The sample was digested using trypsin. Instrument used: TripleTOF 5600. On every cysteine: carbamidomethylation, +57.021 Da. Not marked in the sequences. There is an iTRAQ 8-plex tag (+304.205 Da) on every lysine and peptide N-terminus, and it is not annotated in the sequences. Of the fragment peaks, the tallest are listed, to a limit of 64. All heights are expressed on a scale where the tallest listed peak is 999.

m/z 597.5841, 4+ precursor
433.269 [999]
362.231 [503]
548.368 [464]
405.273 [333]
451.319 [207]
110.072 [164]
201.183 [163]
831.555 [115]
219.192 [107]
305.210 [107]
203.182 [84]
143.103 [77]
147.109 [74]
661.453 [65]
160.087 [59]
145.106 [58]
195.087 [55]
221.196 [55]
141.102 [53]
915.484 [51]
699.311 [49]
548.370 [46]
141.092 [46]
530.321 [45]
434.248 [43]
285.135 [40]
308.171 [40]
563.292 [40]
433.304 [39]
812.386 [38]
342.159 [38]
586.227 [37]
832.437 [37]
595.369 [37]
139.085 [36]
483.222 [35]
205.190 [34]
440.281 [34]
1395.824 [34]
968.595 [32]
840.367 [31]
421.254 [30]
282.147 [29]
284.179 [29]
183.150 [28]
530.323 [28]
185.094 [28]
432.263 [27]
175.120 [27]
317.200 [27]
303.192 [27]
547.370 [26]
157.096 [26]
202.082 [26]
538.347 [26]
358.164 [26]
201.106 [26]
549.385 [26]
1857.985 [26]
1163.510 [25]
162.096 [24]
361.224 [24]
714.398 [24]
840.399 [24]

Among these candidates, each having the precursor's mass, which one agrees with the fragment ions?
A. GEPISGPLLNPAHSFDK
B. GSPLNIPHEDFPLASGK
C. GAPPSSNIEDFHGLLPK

C, which is GAPPSSNIEDFHGLLPK. Matched b and y ions by option: 2 for A, 3 for B and 10 for C.

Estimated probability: 0.99
Annotation:
mz,ion
451.319,y(1)
548.370,y(2)
661.453,y(3)
831.555,y(5)
1857.985,y(14)
362.231,b(1)
433.269,b(2)
530.323,b(3)
714.398,b(5)
915.484,b(7)
433.304,y(1)-H2O
405.273,a(2)
195.087,HG internal
202.082,SN internal
285.135,FH internal
308.171,HGL internal
421.254,HGLL internal
110.072,imm. H
305.210,cleaved tag